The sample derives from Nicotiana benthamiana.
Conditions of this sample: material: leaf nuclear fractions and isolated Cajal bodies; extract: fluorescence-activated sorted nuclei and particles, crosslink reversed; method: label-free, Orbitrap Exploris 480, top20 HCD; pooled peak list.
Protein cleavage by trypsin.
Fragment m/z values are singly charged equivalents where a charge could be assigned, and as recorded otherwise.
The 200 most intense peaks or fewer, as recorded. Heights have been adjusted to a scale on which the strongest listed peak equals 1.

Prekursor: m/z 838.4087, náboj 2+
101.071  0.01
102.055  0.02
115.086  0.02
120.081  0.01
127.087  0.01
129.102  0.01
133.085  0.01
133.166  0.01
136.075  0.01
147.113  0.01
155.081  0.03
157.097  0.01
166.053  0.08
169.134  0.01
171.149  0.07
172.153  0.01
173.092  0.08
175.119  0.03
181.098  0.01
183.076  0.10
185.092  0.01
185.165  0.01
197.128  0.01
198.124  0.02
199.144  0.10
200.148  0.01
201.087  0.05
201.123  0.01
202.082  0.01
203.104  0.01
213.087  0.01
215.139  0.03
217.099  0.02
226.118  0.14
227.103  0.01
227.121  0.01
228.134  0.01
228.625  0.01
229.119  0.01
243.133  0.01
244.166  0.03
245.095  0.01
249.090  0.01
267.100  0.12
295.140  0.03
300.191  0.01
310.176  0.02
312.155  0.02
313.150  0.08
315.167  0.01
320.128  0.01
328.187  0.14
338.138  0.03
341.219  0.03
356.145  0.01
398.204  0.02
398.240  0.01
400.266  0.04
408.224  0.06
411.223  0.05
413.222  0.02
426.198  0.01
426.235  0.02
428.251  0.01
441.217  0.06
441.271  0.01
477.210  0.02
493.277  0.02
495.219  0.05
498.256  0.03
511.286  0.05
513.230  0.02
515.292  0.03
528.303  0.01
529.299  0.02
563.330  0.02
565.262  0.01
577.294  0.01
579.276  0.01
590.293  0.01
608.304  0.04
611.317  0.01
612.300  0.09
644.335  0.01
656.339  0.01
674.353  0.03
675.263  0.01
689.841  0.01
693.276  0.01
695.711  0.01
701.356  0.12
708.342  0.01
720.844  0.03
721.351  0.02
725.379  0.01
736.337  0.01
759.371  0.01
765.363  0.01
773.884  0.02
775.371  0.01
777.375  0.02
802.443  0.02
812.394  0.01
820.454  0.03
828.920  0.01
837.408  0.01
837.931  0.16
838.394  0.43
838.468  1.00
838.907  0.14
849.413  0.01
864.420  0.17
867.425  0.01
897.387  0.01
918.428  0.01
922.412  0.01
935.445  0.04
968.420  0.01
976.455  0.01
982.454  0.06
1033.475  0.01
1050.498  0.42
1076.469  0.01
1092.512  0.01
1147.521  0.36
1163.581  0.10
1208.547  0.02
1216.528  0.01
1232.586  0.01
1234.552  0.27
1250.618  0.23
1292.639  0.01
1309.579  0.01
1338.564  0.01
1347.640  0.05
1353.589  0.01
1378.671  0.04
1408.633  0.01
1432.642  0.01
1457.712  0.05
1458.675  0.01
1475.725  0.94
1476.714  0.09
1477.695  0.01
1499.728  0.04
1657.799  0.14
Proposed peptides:
1. (ac)-SAPQSIWYGEDRPK [good]
Molecular formula: C75H110N20O24 | Matched intensity: 39% | Cleavages seen: 13 of 13
Explained peaks: Q immonium = 101.071; a1 = 102.055; y1-H2O = 129.102; Y immonium = 136.075; y1 = 147.113; a2 = 173.092; b2-H2O = 183.076; int(PQ-CO) = 198.124; b2 = 201.087; int(SI) = 201.123; int(PQ) = 226.118; int(PQ) M+1 = 227.121; y2 = 244.166; int(PQS-H2O) = 295.140; int(PQS) = 313.150; a4 = 398.204; y3 = 400.266; b4 = 426.198; int(PQSI) = 426.235; b5-H2O = 495.219; b5 = 513.230; y4 = 515.292; b6-H2O = 608.304; y5 = 644.335; y11²⁺ = 689.841; y6 = 701.356; y13²⁺ = 773.884; int(PQSIWY) = 775.371; b7 = 812.394; y7 = 864.420; y8-NH3 = 1033.475; y8 = 1050.498; y9 = 1163.581; y10 = 1250.618; y11 = 1378.671; b12 = 1432.642; y12-H2O = 1457.712; y12 = 1475.725